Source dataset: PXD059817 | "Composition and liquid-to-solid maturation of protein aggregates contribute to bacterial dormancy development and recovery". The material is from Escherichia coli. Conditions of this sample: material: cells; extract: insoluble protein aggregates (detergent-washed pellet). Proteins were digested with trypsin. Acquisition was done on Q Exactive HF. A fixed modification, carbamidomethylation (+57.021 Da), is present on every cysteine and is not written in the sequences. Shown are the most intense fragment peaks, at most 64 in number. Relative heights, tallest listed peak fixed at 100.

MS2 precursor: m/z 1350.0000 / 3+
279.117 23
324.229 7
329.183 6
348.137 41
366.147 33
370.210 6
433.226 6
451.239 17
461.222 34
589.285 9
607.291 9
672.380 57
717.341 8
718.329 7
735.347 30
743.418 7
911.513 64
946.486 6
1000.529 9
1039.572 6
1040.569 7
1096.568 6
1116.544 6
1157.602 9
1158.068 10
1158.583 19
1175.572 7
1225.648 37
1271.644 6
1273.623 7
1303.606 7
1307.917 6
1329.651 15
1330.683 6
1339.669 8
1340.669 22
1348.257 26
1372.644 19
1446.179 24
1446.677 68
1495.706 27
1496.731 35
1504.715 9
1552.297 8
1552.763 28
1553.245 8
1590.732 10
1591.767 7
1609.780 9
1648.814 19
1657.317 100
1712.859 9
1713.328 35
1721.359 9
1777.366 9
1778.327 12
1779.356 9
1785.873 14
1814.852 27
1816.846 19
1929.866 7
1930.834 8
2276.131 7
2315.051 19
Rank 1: MFSIQQPLLVFSDLDGTLLDSHSYDWQPAAPWLTR
Confidence in the match: 90%
Other possibilities: none
Chemical formula: C187H275N45O54S | Calculated mass: 4046.9877 Da | Precursor mass error: -2.3 ppm | Intensity explained: 63% | Bond coverage: 15 of 34 | Protein match: Mannosyl-3-phosphoglycerate phosphatase (yedP, P76329) | Species: Escherichia coli | Order not shown by the fragments: M1-F2, I4-Q5, P7-L9, S12-L19, S21-Y24, P28-A29, P31-R35
Fragment assignments: {"y29++": 1657.317, "y25++ isotope": 1446.677, "y8+": 911.513, "y5+": 672.380, "b3-H2O+": 348.137, "y10+": 1225.648, "b4-H2O+": 461.222, "b3+": 366.147, "b6+": 735.347, "y26++": 1495.706, "y15+": 1814.852, "y25++": 1446.179, "b2+": 279.117, "y11+": 1340.669, "y24++": 1372.644, "y29-NH3++": 1648.814, "y30++": 1721.359, "b5+": 607.291, "y30-NH3++": 1712.859, "b5-H2O+": 589.285, "b6-H2O+": 717.341, "y6+": 743.418, "b9-H2O+": 1040.569, "y16+": 1929.866, "b6-NH3+": 718.329, "int PLL": 324.229, "int SIQ": 329.183, "y9+": 1039.572, "int IQQ": 370.210}